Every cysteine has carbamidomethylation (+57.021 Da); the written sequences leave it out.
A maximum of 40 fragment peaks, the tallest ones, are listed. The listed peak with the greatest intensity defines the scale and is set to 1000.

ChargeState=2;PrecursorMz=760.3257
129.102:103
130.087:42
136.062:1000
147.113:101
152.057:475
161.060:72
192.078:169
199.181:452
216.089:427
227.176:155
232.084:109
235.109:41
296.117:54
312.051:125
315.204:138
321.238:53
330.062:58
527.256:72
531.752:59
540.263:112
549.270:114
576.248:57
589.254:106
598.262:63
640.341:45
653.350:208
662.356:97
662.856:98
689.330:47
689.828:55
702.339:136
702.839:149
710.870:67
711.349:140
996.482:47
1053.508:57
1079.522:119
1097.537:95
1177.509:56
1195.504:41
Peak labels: nothing assigned
First choice: unknown
Neutral mass: 1518.637 Da

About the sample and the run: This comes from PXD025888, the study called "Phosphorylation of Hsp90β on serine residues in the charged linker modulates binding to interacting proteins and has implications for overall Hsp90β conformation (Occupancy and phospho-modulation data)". The analysed material came from Homo sapiens. Which instrument? Orbitrap Fusion.